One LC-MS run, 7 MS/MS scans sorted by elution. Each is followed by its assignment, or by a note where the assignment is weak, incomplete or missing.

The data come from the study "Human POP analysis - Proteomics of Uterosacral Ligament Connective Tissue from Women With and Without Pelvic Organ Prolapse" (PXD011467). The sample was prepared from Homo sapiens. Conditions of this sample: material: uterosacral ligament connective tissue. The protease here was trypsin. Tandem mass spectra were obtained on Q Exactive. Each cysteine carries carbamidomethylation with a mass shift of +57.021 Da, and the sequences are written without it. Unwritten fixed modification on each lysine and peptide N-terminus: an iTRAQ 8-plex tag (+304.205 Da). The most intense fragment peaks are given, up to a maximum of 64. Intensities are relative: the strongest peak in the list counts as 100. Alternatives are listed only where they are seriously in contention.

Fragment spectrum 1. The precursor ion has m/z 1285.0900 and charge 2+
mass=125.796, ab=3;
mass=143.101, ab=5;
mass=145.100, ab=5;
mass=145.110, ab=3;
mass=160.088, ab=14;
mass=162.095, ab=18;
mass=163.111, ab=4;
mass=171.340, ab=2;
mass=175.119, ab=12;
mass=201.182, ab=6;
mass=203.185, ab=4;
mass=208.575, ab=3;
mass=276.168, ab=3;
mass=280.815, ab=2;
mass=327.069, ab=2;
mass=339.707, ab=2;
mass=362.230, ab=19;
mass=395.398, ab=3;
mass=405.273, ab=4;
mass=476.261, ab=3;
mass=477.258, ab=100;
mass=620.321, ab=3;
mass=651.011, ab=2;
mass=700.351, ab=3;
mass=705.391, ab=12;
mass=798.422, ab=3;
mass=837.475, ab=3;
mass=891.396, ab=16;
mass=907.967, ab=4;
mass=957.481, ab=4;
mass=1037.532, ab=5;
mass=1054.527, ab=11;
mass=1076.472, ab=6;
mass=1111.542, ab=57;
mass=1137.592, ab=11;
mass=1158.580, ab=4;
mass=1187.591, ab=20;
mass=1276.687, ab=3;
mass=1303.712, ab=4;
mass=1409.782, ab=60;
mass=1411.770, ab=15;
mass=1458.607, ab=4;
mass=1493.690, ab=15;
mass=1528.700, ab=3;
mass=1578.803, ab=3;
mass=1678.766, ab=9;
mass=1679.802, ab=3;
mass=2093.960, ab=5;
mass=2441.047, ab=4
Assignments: 175.119 = y1 | 1054.527 = y11 | 1111.542 = y12 | 1493.690 = y16 | 1678.766 = y18 | 362.230 = b1 | 477.258 = b2 | 891.396 = b6 | 1076.472 = b8 | 1458.607 = b12
Match: GDP[+15.9949]GEDGQP[+15.9949]GPDGPP[+15.9949]GPAGTTGQR
Confidence in the match: very weak
Precursor neutral mass: 2568.165 Da

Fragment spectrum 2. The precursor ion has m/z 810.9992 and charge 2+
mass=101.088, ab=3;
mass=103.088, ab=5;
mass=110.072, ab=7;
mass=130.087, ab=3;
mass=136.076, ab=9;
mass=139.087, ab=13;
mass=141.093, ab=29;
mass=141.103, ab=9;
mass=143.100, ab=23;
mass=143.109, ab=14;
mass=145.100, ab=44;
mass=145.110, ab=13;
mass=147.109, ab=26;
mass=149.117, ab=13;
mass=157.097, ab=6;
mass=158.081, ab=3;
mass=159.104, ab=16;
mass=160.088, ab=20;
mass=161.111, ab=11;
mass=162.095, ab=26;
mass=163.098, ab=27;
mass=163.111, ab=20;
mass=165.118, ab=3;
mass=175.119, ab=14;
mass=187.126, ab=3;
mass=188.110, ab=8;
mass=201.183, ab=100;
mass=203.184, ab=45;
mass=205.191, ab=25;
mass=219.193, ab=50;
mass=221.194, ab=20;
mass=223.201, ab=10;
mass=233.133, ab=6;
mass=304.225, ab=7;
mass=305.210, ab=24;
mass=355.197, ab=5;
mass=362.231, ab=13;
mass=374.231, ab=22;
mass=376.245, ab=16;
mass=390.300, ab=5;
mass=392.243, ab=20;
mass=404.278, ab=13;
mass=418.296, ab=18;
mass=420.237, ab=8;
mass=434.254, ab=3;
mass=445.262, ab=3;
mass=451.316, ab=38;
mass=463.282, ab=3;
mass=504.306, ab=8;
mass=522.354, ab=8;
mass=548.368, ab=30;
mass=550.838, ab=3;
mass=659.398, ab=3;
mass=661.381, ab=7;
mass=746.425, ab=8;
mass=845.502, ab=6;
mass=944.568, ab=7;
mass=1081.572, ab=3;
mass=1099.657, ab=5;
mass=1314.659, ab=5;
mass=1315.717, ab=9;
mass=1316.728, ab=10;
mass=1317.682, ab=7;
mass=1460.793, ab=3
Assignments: 451.316 = y1 | 548.368 = y2 | 392.243 = b1 | 746.425 = b5 | 845.502 = b6 | 944.568 = b7 | 659.398 = y3-NH3 | 305.210 = cleaved tag
Match: SPSVAVVQPK picked at isotope +1
Confidence in the match: strong
Modified residues: only the fixed ones
Precursor neutral mass: 1619.984 Da (M+1 peak)

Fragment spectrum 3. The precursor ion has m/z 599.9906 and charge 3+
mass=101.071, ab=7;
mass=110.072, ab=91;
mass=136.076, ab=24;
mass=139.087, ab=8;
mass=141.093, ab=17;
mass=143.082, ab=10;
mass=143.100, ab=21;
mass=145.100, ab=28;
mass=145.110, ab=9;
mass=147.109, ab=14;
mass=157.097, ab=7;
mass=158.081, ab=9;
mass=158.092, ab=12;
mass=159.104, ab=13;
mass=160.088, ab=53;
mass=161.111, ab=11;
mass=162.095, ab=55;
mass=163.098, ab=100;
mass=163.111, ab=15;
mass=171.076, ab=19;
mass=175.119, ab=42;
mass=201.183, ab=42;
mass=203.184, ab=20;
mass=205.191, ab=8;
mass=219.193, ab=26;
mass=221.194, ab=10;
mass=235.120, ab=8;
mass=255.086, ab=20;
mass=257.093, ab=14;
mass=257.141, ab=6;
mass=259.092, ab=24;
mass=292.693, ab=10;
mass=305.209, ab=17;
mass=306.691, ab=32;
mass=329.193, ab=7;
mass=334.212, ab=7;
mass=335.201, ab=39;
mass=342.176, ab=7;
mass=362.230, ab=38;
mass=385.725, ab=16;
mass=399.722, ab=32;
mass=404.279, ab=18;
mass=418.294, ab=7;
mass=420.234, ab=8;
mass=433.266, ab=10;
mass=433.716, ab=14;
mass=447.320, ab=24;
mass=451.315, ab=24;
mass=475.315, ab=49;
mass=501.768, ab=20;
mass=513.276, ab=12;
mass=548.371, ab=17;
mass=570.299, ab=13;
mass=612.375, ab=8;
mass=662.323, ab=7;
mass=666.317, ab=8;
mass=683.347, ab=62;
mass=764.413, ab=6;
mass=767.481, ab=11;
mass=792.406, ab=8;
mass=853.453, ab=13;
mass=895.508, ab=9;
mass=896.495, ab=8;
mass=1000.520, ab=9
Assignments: 175.119 = y1 | 329.193 = y3 | 513.276 = y5 | 257.141 = y5^2+ | 570.299 = y6 | 683.347 = y7 | 342.176 = y7^2+ | 853.453 = y9 | 1000.520 = y10 | 662.323 = y13^2+ | 362.230 = b1 | 475.315 = b2 | 612.375 = b3 | 306.691 = b3^2+ | 335.201 = b4^2+ | 399.722 = b5^2+ | 501.768 = b7^2+ | 158.092 = y1-NH3 | 666.317 = y7-NH3 | 447.320 = a2 | 143.082 = internal-P[+15.9949]G-CO | 171.076 = internal-P[+15.9949]G | 110.072 = H immonium | 305.209 = cleaved tag
Match: GLHGEFGLP[+15.9949]GP[+15.9949]AGPR
Confidence in the match: moderate
Other contenders: GLHGEFGLP[+15.9949]GPAGP[+15.9949]R (very weak)
The fragments leave the site open.
Precursor neutral mass: 1796.950 Da

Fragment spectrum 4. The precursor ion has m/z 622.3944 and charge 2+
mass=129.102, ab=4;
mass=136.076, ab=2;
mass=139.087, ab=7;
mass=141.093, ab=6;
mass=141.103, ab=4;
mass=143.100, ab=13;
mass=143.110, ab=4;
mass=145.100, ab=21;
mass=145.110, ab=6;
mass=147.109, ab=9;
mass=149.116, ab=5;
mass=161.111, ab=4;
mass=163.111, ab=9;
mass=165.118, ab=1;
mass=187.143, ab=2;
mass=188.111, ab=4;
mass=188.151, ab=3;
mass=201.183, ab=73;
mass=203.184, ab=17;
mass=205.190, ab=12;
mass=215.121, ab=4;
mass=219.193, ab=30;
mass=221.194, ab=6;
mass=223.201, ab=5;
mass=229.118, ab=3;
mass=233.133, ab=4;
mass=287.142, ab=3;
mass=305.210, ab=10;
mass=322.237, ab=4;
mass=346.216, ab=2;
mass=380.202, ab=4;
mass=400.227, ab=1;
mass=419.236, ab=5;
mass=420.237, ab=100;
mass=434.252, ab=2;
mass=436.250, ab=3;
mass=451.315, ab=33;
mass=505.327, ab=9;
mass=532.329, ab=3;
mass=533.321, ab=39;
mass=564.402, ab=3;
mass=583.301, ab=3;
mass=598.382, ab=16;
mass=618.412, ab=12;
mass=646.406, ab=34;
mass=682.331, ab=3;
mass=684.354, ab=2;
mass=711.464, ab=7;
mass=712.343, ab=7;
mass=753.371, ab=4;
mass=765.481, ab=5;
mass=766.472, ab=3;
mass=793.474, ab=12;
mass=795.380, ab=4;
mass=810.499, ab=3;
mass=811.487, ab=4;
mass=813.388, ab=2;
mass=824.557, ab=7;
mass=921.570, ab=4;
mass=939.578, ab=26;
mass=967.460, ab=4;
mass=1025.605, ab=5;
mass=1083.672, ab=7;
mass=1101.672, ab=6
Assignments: none
Match: unknown
Precursor neutral mass: 1242.774 Da

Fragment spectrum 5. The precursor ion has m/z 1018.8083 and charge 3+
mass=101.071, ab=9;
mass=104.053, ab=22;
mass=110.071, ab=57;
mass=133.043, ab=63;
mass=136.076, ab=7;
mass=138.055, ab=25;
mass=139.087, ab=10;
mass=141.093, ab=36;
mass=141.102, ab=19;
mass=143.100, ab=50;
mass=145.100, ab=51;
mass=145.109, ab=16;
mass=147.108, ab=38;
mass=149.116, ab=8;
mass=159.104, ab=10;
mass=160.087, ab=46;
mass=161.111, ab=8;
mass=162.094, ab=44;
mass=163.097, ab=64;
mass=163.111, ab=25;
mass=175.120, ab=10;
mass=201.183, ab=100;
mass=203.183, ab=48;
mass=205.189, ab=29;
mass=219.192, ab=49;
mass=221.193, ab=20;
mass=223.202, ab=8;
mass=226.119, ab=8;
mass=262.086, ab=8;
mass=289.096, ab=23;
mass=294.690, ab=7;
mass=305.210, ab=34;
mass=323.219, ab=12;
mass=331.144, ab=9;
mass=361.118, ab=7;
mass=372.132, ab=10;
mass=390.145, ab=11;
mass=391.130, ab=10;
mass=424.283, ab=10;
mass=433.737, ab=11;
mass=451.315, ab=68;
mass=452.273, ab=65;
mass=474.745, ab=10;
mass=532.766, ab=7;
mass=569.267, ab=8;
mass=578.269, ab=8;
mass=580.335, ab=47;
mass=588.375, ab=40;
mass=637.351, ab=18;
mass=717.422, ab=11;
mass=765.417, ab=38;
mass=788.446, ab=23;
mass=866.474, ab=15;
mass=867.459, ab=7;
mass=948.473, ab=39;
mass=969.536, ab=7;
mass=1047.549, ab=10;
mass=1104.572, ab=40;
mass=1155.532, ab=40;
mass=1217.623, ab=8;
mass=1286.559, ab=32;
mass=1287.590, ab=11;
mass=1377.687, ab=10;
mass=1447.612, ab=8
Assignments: 451.315 = y1 | 588.375 = y2 | 294.690 = y2^2+ | 717.422 = y3 | 788.446 = y4 | 948.473 = y5 | 474.745 = y5^2+ | 1047.549 = y6 | 1104.572 = y7 | 1377.687 = y9 | 452.273 = b1 | 580.335 = b2 | 637.351 = b3 | 765.417 = b4 | 866.474 = b5 | 1155.532 = b7 | 1286.559 = b8 | 424.283 = a1 | 331.144 = internal-CLG | 361.118 = internal-CAE | 101.071 = Q immonium | 104.053 = M immonium | 110.071 = H immonium | 133.043 = C(cam) immonium | 305.210 = cleaved tag
Match: FQGQTCEMCQTCLGVCAEHK picked at isotope +2
Confidence in the match: very strong
Modified residues: only the fixed ones
Precursor neutral mass: 3053.403 Da (M+2 peak)

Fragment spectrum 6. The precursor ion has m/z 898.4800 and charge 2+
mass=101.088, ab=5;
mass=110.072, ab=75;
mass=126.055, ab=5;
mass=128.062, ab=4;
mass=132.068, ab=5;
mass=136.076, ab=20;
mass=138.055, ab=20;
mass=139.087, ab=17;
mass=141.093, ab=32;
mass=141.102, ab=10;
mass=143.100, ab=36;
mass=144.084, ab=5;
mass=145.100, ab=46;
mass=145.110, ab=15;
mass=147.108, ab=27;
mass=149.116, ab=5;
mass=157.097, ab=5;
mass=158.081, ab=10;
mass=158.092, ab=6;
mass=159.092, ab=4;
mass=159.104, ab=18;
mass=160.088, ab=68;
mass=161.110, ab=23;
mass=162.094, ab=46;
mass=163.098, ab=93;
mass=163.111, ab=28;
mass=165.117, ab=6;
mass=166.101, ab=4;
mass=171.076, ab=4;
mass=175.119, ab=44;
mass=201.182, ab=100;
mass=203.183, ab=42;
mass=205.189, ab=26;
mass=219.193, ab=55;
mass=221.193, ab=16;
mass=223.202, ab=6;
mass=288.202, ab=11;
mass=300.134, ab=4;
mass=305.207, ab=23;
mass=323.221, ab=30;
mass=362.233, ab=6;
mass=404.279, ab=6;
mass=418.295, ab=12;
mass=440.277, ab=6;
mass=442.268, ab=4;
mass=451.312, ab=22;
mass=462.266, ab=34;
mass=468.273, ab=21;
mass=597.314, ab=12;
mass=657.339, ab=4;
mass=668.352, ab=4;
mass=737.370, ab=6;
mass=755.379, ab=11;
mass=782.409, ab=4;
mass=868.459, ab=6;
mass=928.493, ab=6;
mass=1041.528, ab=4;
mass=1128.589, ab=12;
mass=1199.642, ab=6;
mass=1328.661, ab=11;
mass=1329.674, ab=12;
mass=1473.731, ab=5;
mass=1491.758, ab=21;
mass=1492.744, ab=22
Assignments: 175.119 = y1 | 288.202 = y2 | 462.266 = y4 | 928.493 = y8 | 1128.589 = y10 | 1199.642 = y11 | 1328.661 = y12 | 468.273 = b1 | 597.314 = b2 | 668.352 = b3 | 755.379 = b4 | 868.459 = b5 | 158.092 = y1-NH3 | 737.370 = b4-H2O | 440.277 = a1 | 110.072 = H immonium | 136.076 = Y immonium | 1329.674 = y12 isotope
Match: YEASILTHDSSIR
Confidence in the match: very strong
Modified residues: only the fixed ones
Precursor neutral mass: 1794.945 Da

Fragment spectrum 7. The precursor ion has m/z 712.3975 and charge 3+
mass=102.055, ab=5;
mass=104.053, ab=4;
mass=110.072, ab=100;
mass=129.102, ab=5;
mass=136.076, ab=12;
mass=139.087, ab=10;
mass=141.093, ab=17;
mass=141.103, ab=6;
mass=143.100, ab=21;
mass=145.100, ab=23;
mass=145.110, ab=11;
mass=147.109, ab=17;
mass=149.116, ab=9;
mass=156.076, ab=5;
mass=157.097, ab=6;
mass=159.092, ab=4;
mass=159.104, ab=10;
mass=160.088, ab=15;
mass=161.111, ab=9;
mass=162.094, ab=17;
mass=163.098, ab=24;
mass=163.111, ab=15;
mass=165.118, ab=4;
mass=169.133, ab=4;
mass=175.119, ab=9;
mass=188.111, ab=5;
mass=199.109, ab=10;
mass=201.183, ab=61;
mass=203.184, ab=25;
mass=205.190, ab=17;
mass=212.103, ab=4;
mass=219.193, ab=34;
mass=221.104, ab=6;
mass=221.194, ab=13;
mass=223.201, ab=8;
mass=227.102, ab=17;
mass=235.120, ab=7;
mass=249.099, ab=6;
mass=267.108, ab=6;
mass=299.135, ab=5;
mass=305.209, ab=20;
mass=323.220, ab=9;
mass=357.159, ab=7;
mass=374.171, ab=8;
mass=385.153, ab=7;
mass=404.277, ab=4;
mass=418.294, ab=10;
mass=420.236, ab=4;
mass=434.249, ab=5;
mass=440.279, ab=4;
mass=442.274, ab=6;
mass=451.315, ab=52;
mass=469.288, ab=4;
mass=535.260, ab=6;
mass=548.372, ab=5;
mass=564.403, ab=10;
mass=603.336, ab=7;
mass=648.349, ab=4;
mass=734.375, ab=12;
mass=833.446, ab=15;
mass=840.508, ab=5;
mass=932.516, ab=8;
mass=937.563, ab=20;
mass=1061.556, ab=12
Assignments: 451.315 = y1 | 564.403 = y2 | 840.508 = y4 | 937.563 = y5 | 469.288 = y5^2+ | 603.336 = b3 | 734.375 = b4 | 833.446 = b5 | 932.516 = b6 | 1061.556 = b7 | 648.349 = b9^2+ | 374.171 = internal-PEF | 102.055 = E immonium | 104.053 = M immonium | 110.072 = H immonium | 305.209 = cleaved tag
Match: PNSMVVEHPEFLK
Confidence in the match: very strong
Modified residues: only the fixed ones
Precursor neutral mass: 2134.171 Da